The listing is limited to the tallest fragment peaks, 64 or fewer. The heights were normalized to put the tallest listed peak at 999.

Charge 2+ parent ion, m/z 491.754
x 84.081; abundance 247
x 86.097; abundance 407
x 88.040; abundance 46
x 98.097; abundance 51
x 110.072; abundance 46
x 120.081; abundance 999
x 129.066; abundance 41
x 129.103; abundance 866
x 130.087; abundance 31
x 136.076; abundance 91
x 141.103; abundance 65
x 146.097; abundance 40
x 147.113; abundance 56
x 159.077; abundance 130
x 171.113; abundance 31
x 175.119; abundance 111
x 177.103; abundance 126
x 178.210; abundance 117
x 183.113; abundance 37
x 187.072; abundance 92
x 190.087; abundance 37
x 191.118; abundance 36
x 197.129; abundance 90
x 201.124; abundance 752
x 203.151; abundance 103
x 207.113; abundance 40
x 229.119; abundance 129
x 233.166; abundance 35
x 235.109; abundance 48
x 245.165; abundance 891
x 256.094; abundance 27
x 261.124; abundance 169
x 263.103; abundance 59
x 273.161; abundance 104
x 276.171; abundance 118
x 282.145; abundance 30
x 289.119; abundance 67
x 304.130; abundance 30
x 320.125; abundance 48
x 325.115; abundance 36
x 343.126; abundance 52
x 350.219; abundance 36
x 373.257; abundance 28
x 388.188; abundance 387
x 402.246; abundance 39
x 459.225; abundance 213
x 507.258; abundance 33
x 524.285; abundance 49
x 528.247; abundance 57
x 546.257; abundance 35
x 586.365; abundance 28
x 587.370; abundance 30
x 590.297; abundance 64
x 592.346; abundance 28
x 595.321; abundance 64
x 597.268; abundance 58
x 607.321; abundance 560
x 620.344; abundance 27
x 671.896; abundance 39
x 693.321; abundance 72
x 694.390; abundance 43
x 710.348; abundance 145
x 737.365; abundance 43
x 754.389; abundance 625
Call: no peptide assigned

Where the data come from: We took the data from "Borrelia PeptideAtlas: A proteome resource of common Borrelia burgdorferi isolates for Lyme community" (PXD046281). Species: Borreliella burgdorferi. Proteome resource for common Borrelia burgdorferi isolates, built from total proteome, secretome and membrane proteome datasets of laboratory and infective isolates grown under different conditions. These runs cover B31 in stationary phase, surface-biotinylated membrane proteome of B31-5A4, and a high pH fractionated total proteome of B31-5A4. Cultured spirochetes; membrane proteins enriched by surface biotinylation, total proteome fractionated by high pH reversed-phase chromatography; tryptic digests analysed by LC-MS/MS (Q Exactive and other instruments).